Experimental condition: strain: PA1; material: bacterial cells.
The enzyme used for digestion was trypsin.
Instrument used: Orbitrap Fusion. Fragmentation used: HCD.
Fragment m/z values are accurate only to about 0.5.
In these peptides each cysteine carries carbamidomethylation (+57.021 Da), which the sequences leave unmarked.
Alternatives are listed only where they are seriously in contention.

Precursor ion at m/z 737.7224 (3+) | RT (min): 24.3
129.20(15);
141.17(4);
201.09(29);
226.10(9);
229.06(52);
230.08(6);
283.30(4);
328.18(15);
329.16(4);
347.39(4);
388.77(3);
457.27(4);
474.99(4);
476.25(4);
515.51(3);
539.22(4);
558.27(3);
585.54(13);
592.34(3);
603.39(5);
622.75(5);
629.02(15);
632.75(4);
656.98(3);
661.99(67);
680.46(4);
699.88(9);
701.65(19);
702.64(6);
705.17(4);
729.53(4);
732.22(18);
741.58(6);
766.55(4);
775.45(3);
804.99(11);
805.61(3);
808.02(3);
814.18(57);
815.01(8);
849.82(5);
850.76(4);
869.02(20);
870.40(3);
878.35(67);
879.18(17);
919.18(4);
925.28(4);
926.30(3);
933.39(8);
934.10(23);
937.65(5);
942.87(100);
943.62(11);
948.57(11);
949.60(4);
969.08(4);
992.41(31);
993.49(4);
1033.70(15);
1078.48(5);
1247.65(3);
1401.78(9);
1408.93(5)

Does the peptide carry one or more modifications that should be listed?
None to report.

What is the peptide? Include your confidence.
DLVEGAPKPVKEGATKDEAEK (99%)

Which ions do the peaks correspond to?
ion	m/z
y1-H2O	129.20
a2	201.09
b2	229.06
b3	328.18
y3	347.39
b4	457.27
y9^2	474.99
y4	476.25
y10^2	539.22
b6	585.54
y11^2	603.39
y18^3	629.02
y19^3	661.99
y13^2	701.65
y15-H2O^2	804.99
y15^2	814.18
y16^2	849.82
y17^2	878.35
y18^2	942.87
y9	948.57
y9 M+1	949.60
y19^2	992.41
y13	1401.78

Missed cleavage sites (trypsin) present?
Yes, 2: after K11 and K16.

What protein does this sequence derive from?
Large ribosomal subunit protein bL12 (rplL, A9W8N7), residues 90 to 110.